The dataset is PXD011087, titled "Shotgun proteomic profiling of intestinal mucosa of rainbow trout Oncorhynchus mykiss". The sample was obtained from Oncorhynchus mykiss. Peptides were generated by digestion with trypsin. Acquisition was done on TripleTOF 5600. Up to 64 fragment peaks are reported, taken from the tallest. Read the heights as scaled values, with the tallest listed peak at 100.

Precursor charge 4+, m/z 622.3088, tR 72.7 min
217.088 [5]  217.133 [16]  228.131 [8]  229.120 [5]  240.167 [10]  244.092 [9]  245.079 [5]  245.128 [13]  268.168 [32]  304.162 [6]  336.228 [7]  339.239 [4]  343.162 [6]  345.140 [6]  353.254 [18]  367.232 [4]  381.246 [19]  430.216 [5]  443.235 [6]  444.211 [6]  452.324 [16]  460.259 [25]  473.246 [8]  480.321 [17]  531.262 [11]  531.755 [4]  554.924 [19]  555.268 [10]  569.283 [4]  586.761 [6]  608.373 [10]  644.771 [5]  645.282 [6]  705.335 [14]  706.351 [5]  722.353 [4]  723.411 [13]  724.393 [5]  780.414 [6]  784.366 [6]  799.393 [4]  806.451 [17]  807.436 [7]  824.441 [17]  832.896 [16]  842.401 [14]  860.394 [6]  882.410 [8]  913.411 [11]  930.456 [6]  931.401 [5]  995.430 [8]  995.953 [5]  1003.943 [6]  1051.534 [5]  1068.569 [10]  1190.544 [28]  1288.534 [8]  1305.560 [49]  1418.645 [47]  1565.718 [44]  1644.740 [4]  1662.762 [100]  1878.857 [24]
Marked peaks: 217.13 is int(PF-CO) | 229.12 is int(ID) | 240.17 is a3+ | 244.09 is int(QD) | 245.08 is int(DE) | 245.13 is int(PF) | 268.17 is b3+ | 304.16 is y2+ | 343.16 is int(VQD) | 345.14 is int(QDT) | 353.25 is a4+ | 381.25 is b4+ | 430.22 is y6++ | 443.24 is y3-NH3+ | 444.21 is int(VQDT) | 452.32 is a5+ | 460.26 is y3+ | 480.32 is b5+ | 554.92 is y13+++ | 586.76 is y9-H2O++ | 608.37 is b6+ | 644.77 is y10-NH3++ | 705.34 is y5-NH3+ | 722.35 is y5+ | 723.41 is b7+ | 806.45 is b8-H2O+ | 807.44 is b8-NH3+ | 824.44 is b8+ | 842.40 is y6-NH3+ | 882.41 is y14++ | 913.41 is y7-NH3+ | 930.46 is y7+ | 931.40 is y15-NH3++ | 995.43 is y16-NH3++ | 1003.94 is y16++ | 1051.53 is b10-NH3+ | 1068.57 is b10+ | 1190.54 is y9+ | 1288.53 is y10-NH3+ | 1305.56 is y10+ | 1418.65 is y11+ | 1565.72 is y12+ | 1644.74 is y13-H2O+ | 1662.76 is y13+ | 1878.86 is y15+
Suggested sequence: GPLLVQDTPFIDEMAHFDRER
Conf.: 0.99
Elemental formula: C110H168N30O34S
Monoisotopic mass: 2485.2060 Da
Measured neutral mass: 2485.206 Da
Residues the ladder does not order: G1-L3, E13-M14, F17-D18, E20-R21